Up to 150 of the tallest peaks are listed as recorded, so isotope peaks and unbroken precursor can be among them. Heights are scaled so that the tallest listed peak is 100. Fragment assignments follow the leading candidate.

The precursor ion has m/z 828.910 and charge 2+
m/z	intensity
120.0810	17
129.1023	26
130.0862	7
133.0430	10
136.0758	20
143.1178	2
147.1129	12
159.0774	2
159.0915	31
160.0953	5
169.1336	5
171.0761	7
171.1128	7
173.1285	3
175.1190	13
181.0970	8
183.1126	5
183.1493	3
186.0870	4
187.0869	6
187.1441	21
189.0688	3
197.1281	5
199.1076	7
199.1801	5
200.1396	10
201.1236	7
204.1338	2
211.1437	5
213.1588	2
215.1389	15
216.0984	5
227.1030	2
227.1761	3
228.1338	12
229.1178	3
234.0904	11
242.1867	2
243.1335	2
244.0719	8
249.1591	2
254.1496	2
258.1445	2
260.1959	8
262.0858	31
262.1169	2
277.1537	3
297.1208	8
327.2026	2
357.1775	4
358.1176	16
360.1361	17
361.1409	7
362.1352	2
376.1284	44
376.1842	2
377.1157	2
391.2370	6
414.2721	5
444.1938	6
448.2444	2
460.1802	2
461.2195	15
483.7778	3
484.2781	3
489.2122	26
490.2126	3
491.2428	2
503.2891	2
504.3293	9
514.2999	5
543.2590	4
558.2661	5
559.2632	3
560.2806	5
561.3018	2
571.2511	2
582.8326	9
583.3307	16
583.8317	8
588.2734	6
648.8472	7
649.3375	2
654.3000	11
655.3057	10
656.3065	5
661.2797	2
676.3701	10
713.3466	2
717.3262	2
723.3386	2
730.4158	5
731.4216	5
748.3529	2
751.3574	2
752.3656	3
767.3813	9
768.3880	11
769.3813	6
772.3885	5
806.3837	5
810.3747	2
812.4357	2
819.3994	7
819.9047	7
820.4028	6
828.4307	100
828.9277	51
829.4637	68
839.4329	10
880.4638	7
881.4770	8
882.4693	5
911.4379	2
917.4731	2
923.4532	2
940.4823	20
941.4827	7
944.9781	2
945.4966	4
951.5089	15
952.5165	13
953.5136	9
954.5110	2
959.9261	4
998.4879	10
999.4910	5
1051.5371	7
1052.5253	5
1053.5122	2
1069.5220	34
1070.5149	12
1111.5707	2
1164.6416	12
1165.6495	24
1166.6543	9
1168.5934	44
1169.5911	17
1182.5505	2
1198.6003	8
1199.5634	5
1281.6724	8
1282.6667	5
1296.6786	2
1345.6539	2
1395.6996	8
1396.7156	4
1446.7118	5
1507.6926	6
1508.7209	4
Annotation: 147.1129 [y1+ +K]; 260.1959 [y2+ +I]; 391.2370 [y3+ +M]; 676.3701 [y6+ +GDL]; 839.4329 [y7+ +Y]; 940.4823 [y8+ +T]; 1069.5220 [y9+ +E]; 1168.5934 [y10+ +V]; 1281.6724 [y11+ +I]; 262.0858 [b2+ +C[+57.0215]T]; 376.1284 [b3+ +N]; 489.2122 [b4+ +I]; 717.3262 [b6+ +VE]; 129.1023 [y1-H2O+]; 130.0862 [y1-NH3+]; 242.1867 [y2-H2O+]; 923.4532 [y8-NH3+]; 244.0719 [b2-H2O+]; 358.1176 [b3-H2O+]; 571.2511 [b5-NH3+]; 133.0430 [a1+]; 234.0904 [a2+]; 461.2195 [a4+]; 327.2026 [internal NIV]; 136.0758 [imm Y]; 490.2126 [b4+ iso1]; 941.4827 [y8+ iso1]; 1169.5911 [y10+ iso1]; 1282.6667 [y11+ iso1]
Sequence: C[+57.0215]TNIVETYGDLMIK
Match confidence: 90%
Chemical formula: C71H117N17O24S2
Calculated mass: 1655.7899 Da
Cleavages seen: 10 of 13
Observed mass: 1655.805 Da
Order taken from the database: C1-T2, G9-L11

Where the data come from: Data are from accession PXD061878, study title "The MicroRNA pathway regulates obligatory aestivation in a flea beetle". The sample was sourced from Psylliodes chrysocephalus. The sample: material: whole body, adult females (pool of 4). The sample was digested using trypsin. Mass spectrometer: Q Exactive. Fragmentation method: HCD.